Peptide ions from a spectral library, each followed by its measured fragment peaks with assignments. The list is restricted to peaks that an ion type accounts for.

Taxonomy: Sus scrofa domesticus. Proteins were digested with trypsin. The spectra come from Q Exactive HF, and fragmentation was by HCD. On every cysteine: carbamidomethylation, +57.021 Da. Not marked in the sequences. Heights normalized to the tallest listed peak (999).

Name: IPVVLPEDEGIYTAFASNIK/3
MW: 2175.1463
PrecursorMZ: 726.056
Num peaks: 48
169.133 132 internal-PV-CO
173.092 88 internal-TA
183.149 65 a2
191.118 91 internal-AF-CO
197.129 194 internal-PV
202.083 159 internal-SN
211.145 163 b2
219.113 145 internal-AF
227.102 77 internal-PE
237.124 223 internal-YT-CO
245.077 94 internal-ED
247.108 335 internal-YT-H2O
260.197 95 y2
265.118 148 internal-YT
273.121 75 internal-ASN
290.150 71 internal-AFA
296.197 565 internal-PVV
302.099 70 internal-DEG
310.213 209 b3
342.129 251 internal-PED
357.213 110 y3-NH3
374.240 223 y3
381.287 235 a4
386.206 75 internal-ASNI
409.281 943 b4
420.186 90 internal-FASN
461.272 570 y4
471.171 206 internal-PEDE
494.372 206 a5
522.365 610 b5
528.195 275 internal-PEDEG
532.311 529 y5
641.277 452 internal-PEDEGI
679.378 999 y6
748.460 131 b7
750.414 974 y7
818.890 68 y15-H2O 2+
833.450 92 y8-H2O
851.462 821 y8
863.487 277 b8
992.527 63 b9
993.532 75 b9 M+1
996.520 155 y9-H2O
1014.524 760 y9
1021.554 103 a10
1031.539 97 b10-H2O
1049.555 908 b10
1162.637 423 b11
Confidence: confident